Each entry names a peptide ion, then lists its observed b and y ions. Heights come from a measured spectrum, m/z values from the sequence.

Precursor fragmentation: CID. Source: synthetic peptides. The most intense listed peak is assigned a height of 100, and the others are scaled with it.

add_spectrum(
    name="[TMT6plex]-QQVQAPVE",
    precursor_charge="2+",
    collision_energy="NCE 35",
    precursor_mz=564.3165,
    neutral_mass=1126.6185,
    MZ=np.array([247.129, 344.182, 358.229, 415.219, 486.287, 543.277, 585.356, 642.346, 713.414, 784.451, 980.573]),
    abundance=np.array([2, 80, 1, 21, 5, 30, 8, 2, 23, 100, 5]),
    ion=["y2", "y3", "b1", "y4", "b2", "y5", "b3", "y6", "b4", "b5", "b7"]
)

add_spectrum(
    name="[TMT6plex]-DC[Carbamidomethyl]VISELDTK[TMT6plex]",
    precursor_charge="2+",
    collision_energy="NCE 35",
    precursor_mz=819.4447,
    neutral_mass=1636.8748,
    MZ=np.array([345.197, 376.276, 477.323, 505.228, 592.350, 604.296, 705.434, 717.380, 804.412, 834.477, 921.509, 933.455, 1034.593, 1046.539, 1133.661, 1161.566, 1262.614, 1293.692]),
    abundance=np.array([11, 7, 92, 16, 12, 28, 22, 33, 9, 7, 43, 22, 26, 13, 7, 100, 5, 14]),
    ion=["b1", "y1", "y2", "b2", "y3", "b3", "y4", "b4", "b5", "y5", "y6", "b6", "y7", "b7", "y8", "b8", "b9", "y9"]
)

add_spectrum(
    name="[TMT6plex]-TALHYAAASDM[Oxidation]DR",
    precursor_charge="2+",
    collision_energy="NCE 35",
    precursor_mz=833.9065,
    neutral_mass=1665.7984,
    MZ=np.array([402.255, 437.181, 515.339, 652.398, 781.315, 815.461, 852.352, 886.498, 957.536, 1015.415, 1028.573, 1152.474, 1230.632, 1492.694]),
    abundance=np.array([40, 40, 60, 60, 20, 100, 20, 20, 20, 40, 20, 60, 80, 40]),
    ion=["b2", "y3", "b3", "b4", "y7", "b5", "y8", "b6", "b7", "y9", "b8", "y10", "b10", "b12"]
)

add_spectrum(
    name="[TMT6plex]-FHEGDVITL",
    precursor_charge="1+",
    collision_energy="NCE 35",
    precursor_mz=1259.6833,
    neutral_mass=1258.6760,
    MZ=np.array([377.239, 514.298, 643.340, 700.362, 815.389, 883.452, 914.457, 1027.541, 1128.589]),
    abundance=np.array([2, 10, 17, 5, 100, 12, 60, 77, 12]),
    ion=["b1", "b2", "b3", "b4", "b5", "y8", "b6", "b7", "b8"]
)

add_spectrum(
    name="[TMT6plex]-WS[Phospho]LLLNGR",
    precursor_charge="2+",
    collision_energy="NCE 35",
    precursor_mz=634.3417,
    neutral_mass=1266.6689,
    MZ=np.array([230.137, 232.140, 286.679, 343.221, 346.183, 416.250, 426.721, 459.267, 572.352, 583.248, 685.436, 696.332, 809.416, 852.434, 922.500, 1036.543, 1093.564]),
    abundance=np.array([35, 8, 1, 9, 21, 51, 3, 50, 51, 26, 100, 7, 40, 8, 25, 7, 6]),
    ion=["y4^2", "y2", "y5^2", "y6^2", "y3", "b1", "y7^2", "y4", "y5", "b2", "y6", "b3", "b4", "y7", "b5", "b6", "b7"]
)